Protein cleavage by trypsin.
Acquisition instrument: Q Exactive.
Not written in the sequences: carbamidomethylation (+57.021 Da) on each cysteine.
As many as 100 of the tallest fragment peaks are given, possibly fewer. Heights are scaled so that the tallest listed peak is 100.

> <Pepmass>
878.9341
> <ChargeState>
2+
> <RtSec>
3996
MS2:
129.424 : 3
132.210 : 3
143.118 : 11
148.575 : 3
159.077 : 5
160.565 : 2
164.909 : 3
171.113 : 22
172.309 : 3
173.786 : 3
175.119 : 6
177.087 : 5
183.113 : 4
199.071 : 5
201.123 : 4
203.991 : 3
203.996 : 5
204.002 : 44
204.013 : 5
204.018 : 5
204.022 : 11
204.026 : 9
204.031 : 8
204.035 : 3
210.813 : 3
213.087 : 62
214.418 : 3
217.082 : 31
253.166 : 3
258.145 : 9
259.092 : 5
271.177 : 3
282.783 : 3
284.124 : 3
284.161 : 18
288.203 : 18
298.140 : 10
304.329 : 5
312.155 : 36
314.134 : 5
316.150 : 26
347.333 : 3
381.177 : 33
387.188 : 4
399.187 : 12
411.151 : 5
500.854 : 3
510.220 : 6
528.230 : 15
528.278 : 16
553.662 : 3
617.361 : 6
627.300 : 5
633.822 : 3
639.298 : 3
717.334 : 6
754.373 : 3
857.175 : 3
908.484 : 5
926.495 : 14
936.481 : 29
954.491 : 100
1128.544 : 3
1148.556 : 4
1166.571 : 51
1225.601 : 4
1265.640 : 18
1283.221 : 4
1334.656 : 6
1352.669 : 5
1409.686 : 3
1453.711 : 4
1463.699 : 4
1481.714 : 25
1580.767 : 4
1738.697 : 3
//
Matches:
#1 EELRPESLPDVSEVAS	0.99
Mods: none
Molecular formula: C74H121N19O30
Calculated mass: 1755.8527 Da
Matched intensity: 51%
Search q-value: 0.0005
Observed mass: 1755.854 Da
Assignments: 159.077 y2-H2O; 177.087 y2; 258.145 y3-H2O; 259.092 b2; 298.140 internal VSE-H2O; 312.155 internal PDV; 314.134 internal PES; 316.150 internal VSE; 387.188 y4-H2O; 399.187 internal PDVS; 528.230 internal PDVSE; 528.278 b4; 627.300 internal PDVSEV; 639.298 internal PESLPD; 754.373 b6; 926.495 a8; 936.481 b8-H2O; 954.491 b8; 1148.556 b10-H2O; 1166.571 b10; 1265.640 b11; 1334.656 b12-H2O; 1352.669 b12; 1453.711 a13; 1463.699 b13-H2O; 1481.714 b13